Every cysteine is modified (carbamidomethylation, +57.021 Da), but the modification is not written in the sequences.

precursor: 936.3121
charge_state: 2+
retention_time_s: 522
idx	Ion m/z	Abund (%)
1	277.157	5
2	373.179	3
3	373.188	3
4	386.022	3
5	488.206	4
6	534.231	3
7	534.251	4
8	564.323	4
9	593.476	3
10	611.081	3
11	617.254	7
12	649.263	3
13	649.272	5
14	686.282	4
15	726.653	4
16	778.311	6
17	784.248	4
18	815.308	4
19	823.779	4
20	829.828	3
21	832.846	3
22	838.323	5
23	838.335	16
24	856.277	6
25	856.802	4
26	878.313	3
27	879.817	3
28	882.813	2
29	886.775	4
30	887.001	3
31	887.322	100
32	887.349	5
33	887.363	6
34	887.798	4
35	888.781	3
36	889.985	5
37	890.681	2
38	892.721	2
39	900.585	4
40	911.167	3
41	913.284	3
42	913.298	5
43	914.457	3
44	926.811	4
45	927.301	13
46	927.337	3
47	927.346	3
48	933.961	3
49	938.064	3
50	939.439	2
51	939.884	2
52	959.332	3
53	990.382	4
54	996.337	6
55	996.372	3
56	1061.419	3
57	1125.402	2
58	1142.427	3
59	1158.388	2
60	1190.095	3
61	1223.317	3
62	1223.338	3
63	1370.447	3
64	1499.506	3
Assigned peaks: 534.231 [y4] | 649.272 [y5] | 778.311 [y6] | 959.332 [y7] | 373.179 [b3] | 488.206 [b4] | 617.254 [b5] | 784.248 [b6] | 913.298 [b7] | 1223.338 [b9] | 990.382 [y8-H3PO4] | 686.282 [b6-H3PO4] | 815.308 [b7-H3PO4] | 996.337 [b8-H3PO4] | 887.322 [parent-H3PO4 2+] | 927.301 [parent-H2O 2+]
Call: RSEDES[Phospho]ET[Phospho]EDEEEK
Probability correct: 0.99
Mods: phosphorylation on S6 and phosphorylation on T8; Calculated monoisotopic mass: 1870.6031 Da; Explained intensity: 50%; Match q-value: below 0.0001; Protein match: DNA replication licensing factor MCM3 (MCM3, P25205); Position in protein: 667-680; Order taken from the database: R1-E3, E11-K14

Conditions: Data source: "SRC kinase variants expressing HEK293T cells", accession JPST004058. The sample under study is from Homo sapiens. Conditions of this sample: strain: HEK293T; material: cell lysate; extract: TiO2 phosphopeptide enrichment. Protease: trypsin.